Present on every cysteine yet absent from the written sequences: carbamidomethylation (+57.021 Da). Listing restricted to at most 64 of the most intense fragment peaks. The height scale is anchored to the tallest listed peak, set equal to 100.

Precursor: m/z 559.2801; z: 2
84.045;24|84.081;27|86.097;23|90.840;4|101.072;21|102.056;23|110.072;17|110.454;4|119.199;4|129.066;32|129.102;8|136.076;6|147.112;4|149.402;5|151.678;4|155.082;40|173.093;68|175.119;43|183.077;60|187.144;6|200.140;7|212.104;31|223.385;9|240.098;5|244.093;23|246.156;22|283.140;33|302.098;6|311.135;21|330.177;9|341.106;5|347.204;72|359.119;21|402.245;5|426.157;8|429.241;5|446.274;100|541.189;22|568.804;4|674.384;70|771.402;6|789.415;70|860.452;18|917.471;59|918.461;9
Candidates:
1) EAGADDIVTAR (confidence 99%)
Modified residues: none; Formula: C45H76N14O19; Precursor mass error: +4.1 ppm; Matched intensity: 78%; Bonds covered: 8 of 10; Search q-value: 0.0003; Organism: Sordaria macrospora; Neutral mass: 1116.546 Da; Stretches of unproven order: E1-A2, D6-I7
Assigned peaks:
84.045;24 (immonium E-H2O)|84.081;27 (unknown)|86.097;23 (immonium L/I)|90.840;4 (unknown)|101.072;21 (int. AG-CO)|102.056;23 (a1)|110.072;17 (unknown)|110.454;4 (unknown)|119.199;4 (unknown)|129.066;32 (int. AG)|129.102;8 (unknown)|136.076;6 (unknown)|147.112;4 (unknown)|149.402;5 (unknown)|151.678;4 (unknown)|155.082;40 (unknown)|173.093;68 (a2)|175.119;43 (y1)|183.077;60 (b2-H2O)|187.144;6 (unknown)|200.140;7 (unknown)|212.104;31 (unknown)|223.385;9 (unknown)|240.098;5 (b3-H2O)|244.093;23 (int. GAD)|246.156;22 (y2)|283.140;33 (unknown)|302.098;6 (int. ADD)|311.135;21 (b4-H2O)|330.177;9 (y3-NH3)|341.106;5 (unknown)|347.204;72 (y3)|359.119;21 (int. GADD)|402.245;5 (unknown)|426.157;8 (b5-H2O)|429.241;5 (y4-NH3)|446.274;100 (y4)|541.189;22 (b6-H2O)|568.804;4 (unknown)|674.384;70 (y6)|771.402;6 (y7-H2O)|789.415;70 (y7)|860.452;18 (y8)|917.471;59 (y9)|918.461;9 (unknown)

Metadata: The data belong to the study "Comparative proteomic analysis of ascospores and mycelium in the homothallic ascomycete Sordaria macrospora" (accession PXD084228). The biological source of the sample is Sordaria macrospora. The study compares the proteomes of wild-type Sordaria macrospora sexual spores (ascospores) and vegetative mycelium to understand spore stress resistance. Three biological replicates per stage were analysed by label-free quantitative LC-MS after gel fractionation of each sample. Experimental condition: genotype: wild type; medium: SWG medium. Digestion was done with trypsin. These are HCD spectra acquired on Q Exactive HF.